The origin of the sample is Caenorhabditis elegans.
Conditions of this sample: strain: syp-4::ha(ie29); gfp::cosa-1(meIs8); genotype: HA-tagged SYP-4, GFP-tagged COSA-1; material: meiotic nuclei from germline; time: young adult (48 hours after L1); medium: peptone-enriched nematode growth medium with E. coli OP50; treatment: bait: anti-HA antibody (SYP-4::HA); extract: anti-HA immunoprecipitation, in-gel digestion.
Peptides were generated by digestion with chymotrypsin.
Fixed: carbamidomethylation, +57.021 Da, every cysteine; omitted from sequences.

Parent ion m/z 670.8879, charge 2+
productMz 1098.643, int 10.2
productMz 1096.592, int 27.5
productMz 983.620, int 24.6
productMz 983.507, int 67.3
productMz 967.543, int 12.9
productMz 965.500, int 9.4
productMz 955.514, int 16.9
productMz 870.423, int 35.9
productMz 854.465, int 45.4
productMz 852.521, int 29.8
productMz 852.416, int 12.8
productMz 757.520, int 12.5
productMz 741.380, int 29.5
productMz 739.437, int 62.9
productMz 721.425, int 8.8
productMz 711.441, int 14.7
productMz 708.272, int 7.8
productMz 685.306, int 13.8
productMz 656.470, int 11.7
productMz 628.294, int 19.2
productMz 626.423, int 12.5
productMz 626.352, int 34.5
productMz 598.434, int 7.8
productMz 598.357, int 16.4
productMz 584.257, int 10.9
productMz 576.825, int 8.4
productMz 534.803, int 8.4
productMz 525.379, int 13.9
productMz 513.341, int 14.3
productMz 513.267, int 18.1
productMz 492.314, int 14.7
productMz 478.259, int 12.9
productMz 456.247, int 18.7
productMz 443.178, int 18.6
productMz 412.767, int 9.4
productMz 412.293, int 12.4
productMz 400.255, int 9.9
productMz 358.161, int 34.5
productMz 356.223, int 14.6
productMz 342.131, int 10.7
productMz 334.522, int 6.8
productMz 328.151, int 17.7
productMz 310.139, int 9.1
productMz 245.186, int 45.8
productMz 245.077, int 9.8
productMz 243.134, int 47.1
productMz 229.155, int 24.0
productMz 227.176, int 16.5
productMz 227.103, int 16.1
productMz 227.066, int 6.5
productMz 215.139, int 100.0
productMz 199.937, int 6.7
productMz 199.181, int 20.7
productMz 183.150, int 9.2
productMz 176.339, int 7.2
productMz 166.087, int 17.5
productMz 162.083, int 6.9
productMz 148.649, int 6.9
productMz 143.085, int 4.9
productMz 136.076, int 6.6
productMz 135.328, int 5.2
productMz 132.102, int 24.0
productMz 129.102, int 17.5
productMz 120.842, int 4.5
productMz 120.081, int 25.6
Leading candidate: LEDPETKGIILI
Probability correct: 99%
Modified residues: none | Calculated monoisotopic mass: 1339.7599 Da | Cleavages seen: 8 of 11 | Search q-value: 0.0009 | Organism: Caenorhabditis elegans | Specificity: one end was not made by the enzyme | Order not fixed by the main ion series: L1-E2, P4-E5, K7-G8
Peaks accounted for: 132.102 [y1] | 245.186 [y2] | 656.470 [y6] | 757.520 [y7] | 983.620 [y9] | 492.314 [y9++] | 1098.643 [y10] | 243.134 [b2] | 358.161 [b3] | 584.257 [b5] | 685.306 [b6] | 870.423 [b8] | 983.507 [b9] | 1096.592 [b10] | 227.176 [y2-H2O] | 852.416 [b8-H2O] | 965.500 [b9-H2O] | 215.139 [a2] | 955.514 [a9] | 227.066 [int(ED-H2O)] | 227.103 [int(PE)] | 245.077 [int(ED)] | 310.139 [int(PET-H2O)] | 328.151 [int(PET)] | 342.131 [int(EDP)] | 400.255 [int(TKGI)] | 412.293 [int(KGII)] | 443.178 [int(DPET)] | 456.247 [int(PETK)] | 513.267 [int(PETKG)] | 626.352 [int(PETKGI)]